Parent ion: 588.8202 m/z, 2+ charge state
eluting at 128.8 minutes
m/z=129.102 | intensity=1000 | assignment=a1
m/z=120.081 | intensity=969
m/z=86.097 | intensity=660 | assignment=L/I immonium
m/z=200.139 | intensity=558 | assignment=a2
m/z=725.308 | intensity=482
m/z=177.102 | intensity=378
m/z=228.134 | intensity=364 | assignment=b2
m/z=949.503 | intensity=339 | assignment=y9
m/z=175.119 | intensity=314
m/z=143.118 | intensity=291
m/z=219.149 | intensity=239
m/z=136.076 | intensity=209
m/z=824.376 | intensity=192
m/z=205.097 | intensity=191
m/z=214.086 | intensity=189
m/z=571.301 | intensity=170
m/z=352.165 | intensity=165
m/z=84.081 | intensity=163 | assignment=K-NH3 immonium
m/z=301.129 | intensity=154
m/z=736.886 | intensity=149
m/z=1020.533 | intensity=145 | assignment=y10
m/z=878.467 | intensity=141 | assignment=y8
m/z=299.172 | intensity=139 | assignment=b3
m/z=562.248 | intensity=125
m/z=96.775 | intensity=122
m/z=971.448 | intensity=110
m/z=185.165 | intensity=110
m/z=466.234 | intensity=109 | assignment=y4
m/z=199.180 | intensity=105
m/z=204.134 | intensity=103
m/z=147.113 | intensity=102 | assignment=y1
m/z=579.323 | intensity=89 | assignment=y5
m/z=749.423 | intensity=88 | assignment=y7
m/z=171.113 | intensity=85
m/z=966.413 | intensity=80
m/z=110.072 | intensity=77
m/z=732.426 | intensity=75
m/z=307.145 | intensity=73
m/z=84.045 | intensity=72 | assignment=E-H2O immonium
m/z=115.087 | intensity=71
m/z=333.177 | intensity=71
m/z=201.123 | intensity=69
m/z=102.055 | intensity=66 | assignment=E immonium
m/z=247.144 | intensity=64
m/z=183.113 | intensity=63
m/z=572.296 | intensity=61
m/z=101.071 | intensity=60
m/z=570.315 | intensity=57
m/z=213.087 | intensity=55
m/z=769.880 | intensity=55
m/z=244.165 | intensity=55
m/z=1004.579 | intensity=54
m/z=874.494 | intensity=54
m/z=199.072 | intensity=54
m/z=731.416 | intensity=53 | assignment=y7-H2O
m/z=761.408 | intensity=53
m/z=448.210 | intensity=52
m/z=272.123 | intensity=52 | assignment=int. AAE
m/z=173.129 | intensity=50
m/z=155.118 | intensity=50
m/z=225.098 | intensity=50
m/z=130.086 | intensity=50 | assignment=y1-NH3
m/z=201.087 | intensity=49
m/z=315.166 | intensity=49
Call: [Carbamidomethyl]-VAAEAVLSMTK (85%); else another sequence or form (15%)
PTMs: carbamidomethylation on the N-terminus
Elemental formula: C50H89N13O17S
Calculated monoisotopic mass: 1175.6220 Da
Backbone bonds with an ion: 7 of 10
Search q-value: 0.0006

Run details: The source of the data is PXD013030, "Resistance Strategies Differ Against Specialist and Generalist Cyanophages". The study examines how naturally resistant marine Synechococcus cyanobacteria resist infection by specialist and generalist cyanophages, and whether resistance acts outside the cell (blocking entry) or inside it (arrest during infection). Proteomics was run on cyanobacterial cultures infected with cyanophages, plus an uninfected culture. Recorded for this sample: organism: Synechococcus; treatment: cyanophage infection. The peptides result from digestion with trypsin. Tandem mass spectra were obtained on Q Exactive by means of HCD fragmentation.